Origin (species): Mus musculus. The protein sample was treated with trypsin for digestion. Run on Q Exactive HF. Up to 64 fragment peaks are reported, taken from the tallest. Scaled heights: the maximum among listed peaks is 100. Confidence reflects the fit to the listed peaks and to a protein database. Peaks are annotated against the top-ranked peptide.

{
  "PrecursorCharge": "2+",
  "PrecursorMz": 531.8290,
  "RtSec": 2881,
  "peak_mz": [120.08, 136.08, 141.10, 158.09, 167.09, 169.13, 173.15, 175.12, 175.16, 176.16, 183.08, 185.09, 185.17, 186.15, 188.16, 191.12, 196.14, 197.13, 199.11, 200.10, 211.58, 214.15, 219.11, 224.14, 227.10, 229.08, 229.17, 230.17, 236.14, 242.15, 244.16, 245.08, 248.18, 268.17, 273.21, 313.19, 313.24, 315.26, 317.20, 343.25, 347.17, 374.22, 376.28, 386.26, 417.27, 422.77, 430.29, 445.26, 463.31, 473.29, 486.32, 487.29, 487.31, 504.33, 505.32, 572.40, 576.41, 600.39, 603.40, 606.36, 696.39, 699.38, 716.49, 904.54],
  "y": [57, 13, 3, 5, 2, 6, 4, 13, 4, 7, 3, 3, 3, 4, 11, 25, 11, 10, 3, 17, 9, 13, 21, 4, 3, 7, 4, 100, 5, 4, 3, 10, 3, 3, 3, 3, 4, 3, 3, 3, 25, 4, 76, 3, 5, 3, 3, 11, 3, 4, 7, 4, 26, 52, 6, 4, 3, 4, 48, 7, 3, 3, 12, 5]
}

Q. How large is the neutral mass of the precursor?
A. First m/z − 1.00728, then × 2: 1061.643 Da.

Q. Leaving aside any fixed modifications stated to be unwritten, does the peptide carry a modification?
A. Yes, a TMT 6/10/11-plex tag on K7.

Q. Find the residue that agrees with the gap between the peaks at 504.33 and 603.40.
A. Measured gap 99.07 versus residue mass 99.07: a match to valine (V).

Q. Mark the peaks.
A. imm F 120.08, a2 191.12, int AQ 200.10, int QI-CO 214.15, b2 219.11, whole tag 230.17, int QI 242.15, int AQI 313.19, b3 347.17, y1 376.28, y2-H2O 486.32, y2-NH3 487.31, y2 504.33, y3 603.40, y4 716.49

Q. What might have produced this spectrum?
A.
* FAQIVQK(tmt), 98%

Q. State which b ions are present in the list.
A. b2 and b3.

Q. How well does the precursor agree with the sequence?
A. That is an error of -0.2 ppm, since the calculated m/z is 531.8291.

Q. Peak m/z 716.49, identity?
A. m/z 716.49, ion y4, the last 4 residues (IVQK), charge 1+.

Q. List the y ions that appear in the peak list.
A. y1, y2, y3 and y4.